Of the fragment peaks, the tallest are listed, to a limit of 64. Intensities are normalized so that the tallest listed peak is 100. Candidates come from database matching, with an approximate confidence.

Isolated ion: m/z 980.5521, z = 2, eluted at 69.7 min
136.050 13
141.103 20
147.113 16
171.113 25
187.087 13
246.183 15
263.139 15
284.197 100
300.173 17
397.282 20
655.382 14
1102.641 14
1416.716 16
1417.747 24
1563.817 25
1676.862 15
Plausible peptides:
- AVILFGQESDKLWNIVK [0.90]
PTMs: none | Formula: C92H146N22O25 | Theoretical neutral mass: 1959.0829 Da | Precursor error: +3.4 ppm | Intensity explained: 60% | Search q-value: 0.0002 | Protein match: Nitroreductase domain-containing protein (BruAb2_0725, Q577Q3) | Species: Brucella abortus | Neutral mass: 1959.090 Da | Stretches of unproven order: A1-V2, F5-I15
Annotated peaks:
136.050 13 ?
141.103 20 ?
147.113 16 y1+
171.113 25 b2+
187.087 13 ?
246.183 15 y2+
263.139 15 ?
284.197 100 b3+
300.173 17 internal-LW
397.282 20 b4+
655.382 14 ?
1102.641 14 ?
1416.716 16 ?
1417.747 24 ?
1563.817 25 y13+
1676.862 15 ?

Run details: This one is from Brucella abortus. Conditions of this sample: strain: 104-M; material: cells. The peptides come from proteins digested with trypsin. Measured on Q Exactive.